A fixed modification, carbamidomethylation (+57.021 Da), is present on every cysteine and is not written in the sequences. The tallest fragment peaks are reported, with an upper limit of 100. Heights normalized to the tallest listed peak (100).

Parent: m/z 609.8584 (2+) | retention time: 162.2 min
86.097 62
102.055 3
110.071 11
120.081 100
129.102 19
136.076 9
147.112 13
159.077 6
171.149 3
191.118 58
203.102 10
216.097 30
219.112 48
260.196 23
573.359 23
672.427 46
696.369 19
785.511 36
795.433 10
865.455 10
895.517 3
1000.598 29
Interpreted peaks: 86.10 imm L/I, 102.06 imm E, 120.08 imm F, 129.10 y1-H2O, 147.11 y1, 159.08 int. AS, 191.12 a2, 216.10 int. SQ, 219.11 b2, 260.20 y2, 573.36 y5, 672.43 y6, 785.51 y7, 1000.60 y9
Top candidate: FASQIVALELK
Match confidence: 99%
Modified residues: none
Elemental formula: C57H95N13O16
Calculated monoisotopic mass: 1217.7020 Da
Precursor error: +0.2 ppm
Cleavages seen: 6 of 10
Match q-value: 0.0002
From protein: Beta-ketothiolase BktB (bktB, Q88GH0)
Protein positions: 197-207
Protein's organism: Pseudomonas putida
Order not fixed by the main ion series: F1-A2, S3-Q4, A7-E9

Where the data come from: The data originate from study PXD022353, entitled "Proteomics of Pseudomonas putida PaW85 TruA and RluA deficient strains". Derived from Pseudomonas putida KT2440. The sample: strain: PaW85 (KT2440 isogenic); material: whole cells; genotype: wild type; medium: M9 glucose + casamino acids; time: mid-log phase. Proteins were proteolysed with trypsin. Data were collected on LTQ Orbitrap XL.